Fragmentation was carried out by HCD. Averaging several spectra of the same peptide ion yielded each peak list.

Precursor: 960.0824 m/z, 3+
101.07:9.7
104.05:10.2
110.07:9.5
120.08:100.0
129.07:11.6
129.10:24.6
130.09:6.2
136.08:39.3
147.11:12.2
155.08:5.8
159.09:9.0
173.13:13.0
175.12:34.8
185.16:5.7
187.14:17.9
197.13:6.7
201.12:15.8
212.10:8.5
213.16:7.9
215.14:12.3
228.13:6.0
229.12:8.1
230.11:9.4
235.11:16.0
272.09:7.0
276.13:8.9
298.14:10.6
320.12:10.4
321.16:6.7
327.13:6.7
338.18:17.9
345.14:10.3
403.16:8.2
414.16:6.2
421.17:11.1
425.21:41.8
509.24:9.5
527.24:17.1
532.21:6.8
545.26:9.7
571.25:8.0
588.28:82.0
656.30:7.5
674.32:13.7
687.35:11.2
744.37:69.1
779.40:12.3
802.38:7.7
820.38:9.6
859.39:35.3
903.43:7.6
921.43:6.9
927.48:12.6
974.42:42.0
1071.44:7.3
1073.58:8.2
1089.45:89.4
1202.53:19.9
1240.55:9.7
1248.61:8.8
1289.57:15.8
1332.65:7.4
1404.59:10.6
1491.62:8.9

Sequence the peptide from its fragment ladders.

The neutral mass calculated from the precursor m/z 960.0824 and charge 3+ is 2877.225 Da.

y-ion ladder, read starting at the C-terminus, from H2O plus a proton (19.018):
y1 175.12: +156.10 = R
y2 338.18: +163.06 = Y
y3 425.21: +87.03 = S
y4 588.28: +163.07 = Y
y5 687.35: +99.07 = V
y6 744.37: +57.02 = G
y7 859.39: +115.02 = D
y8 974.42: +115.03 = D
y9 1089.45: +115.03 = D
y10 1202.53: +113.08 = L/I
y11 1289.57: +87.04 = S
y12 1404.59: +115.02 = D
y13 1491.62: +87.03 = S
Subtracting the last y ion from MH+: 1386.61 = an open gap

b series from the N-terminal end, starting value H+ (1.007):
b 129.07: +128.06 = a gap consistent with Q, or A + G
b 230.11: +101.04 = T
b 345.14: +115.03 = D
b 545.26: +200.12 = a gap consistent with L/I + S, or T + V
b 820.38: +275.12 = a gap consistent with F + Q, or K + M(+15.99)
b 921.43: +101.05 = T
b 1240.55: +319.12 = an open gap

Across the two ladders, b 1240.55 to the complement of y 1491.62: 147.07 = F

From these steps alone: {128.06}TD{200.12}{275.12}T{319.12}FSDSLDDDGVYSYR. L = Leu or Ile.

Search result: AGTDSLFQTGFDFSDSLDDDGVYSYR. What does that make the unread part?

Gap 128.06 -> AG (128.059)
Gap 200.12 -> SL (200.116)
Gap 275.12 -> FQ (275.127)
Gap 319.12 -> GFD (319.117)
Peptide mass: 2877.225 Da (calculated).

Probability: 99%
Assigned peaks:
m/z 175.12: y1 +R
m/z 338.18: y2 +Y
m/z 425.21: y3 +S
m/z 588.28: y4 +Y
m/z 687.35: y5 +V
m/z 744.37: y6 +G
m/z 859.39: y7 +D
m/z 974.42: y8 +D
m/z 1089.45: y9 +D
m/z 1202.53: y10 +L
m/z 1289.57: y11 +S
m/z 1404.59: y12 +D
m/z 1491.62: y13 +S
m/z 129.07: b2 +AG
m/z 230.11: b3 +T
m/z 345.14: b4 +D
m/z 545.26: b6 +SL
m/z 820.38: b8 +FQ
m/z 921.43: b9 +T
m/z 1240.55: b12 +GFD
m/z 321.16: y2-NH3
m/z 571.25: y4-NH3
m/z 1071.44: y9-H2O
m/z 212.10: b3-H2O
m/z 327.13: b4-H2O
m/z 414.16: b5-H2O
m/z 527.24: b6-H2O
m/z 674.32: b7-H2O
m/z 802.38: b8-H2O
m/z 903.43: b9-H2O
m/z 101.07: a2
m/z 173.13: SL-CO internal
m/z 201.12: SL internal
m/z 229.12: LD internal
m/z 235.11: FS internal
m/z 276.13: FQ internal
m/z 320.12: GFD internal
m/z 421.17: TGFD internal
m/z 120.08: imm F
m/z 136.08: imm Y